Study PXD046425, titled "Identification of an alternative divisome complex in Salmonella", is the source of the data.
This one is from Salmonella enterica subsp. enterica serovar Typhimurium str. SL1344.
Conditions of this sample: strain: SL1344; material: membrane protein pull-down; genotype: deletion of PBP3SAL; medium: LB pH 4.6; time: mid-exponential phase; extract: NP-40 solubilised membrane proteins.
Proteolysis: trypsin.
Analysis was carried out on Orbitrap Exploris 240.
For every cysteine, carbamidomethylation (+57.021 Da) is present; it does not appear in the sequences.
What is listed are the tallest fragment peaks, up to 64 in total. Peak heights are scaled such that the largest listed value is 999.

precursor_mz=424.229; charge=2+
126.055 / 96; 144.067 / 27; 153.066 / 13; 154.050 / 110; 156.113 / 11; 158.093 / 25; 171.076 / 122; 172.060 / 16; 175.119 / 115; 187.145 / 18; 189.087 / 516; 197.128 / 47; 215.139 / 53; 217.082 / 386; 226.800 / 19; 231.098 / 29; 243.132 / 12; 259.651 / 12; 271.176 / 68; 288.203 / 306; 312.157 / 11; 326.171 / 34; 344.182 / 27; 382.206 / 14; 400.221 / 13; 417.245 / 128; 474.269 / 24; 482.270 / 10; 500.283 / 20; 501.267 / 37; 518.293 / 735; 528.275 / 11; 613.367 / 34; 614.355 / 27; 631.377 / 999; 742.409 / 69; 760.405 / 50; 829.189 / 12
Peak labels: 175.119 is y1 | 288.203 is y2 | 417.245 is y3 | 518.293 is y4 | 259.651 is y4^2 | 631.377 is y5 | 217.082 is b2 | 158.093 is y1-NH3 | 271.176 is y2-NH3 | 400.221 is y3-NH3 | 500.283 is y4-H2O | 501.267 is y4-NH3 | 613.367 is y5-H2O | 614.355 is y5-NH3 | 742.409 is y6-H2O | 312.157 is b3-H2O | 189.087 is a2 | 187.145 is internal IT-CO | 197.128 is internal IT-H2O | 215.139 is internal IT | 231.098 is internal TE | 243.132 is internal EI | 326.171 is internal EIT-H2O | 344.182 is internal EIT
Candidate peptides: {"SEITELR": "99%"}
Monoisotopic mass: 846.4447 Da
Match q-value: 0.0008
Source protein: Keratin, type I cytoskeletal 10 (KRT10, P13645)
Location: 363-369
Taxon: Homo sapiens